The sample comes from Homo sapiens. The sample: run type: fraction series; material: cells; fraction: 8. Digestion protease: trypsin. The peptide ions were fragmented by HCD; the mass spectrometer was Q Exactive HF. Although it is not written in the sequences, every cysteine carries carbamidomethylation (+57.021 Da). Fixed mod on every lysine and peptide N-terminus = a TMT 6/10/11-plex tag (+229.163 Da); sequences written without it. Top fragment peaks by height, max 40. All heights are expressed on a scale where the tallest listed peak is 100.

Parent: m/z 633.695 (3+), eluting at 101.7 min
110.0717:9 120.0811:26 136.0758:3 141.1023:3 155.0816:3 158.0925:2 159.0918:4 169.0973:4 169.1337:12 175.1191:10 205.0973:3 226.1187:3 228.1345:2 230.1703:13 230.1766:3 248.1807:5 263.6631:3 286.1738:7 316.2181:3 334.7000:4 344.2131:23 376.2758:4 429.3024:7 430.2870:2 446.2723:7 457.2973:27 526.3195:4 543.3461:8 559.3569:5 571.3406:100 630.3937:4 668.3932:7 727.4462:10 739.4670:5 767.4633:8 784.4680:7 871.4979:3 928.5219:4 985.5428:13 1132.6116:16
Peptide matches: {"NLNPVFGGSGPALTGLR": "firm"}
Mods: only the fixed ones | Calculated monoisotopic mass: 1898.0577 Da | Bond coverage: 14 of 16 | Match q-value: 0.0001 | Organism: Homo sapiens | Stretches of unproven order: T14-L16
Assigned peaks: {"imm. F": 120.0811, "int. PA-CO": 141.1023, "int. GP": 155.0816, "y1-NH3": 158.0925, "int. PA": 169.0973, "y1": 175.1191, "int. FG": 205.0973, "int. GPA": 226.1187, "int. LN": 228.1345, "intact tag": 230.1703, "int. ALT": 286.1738, "a1": 316.2181, "b1": 344.2131, "a2": 429.3024, "y4": 446.2723, "b2": 457.2973, "a3": 543.3461, "y5": 559.3569, "b3": 571.3406, "y6": 630.3937, "b4": 668.3932, "y7": 727.4462, "a5": 739.4670, "b5": 767.4633, "y8": 784.4680, "y9": 871.4979, "y10": 928.5219, "y11": 985.5428, "y12": 1132.6116}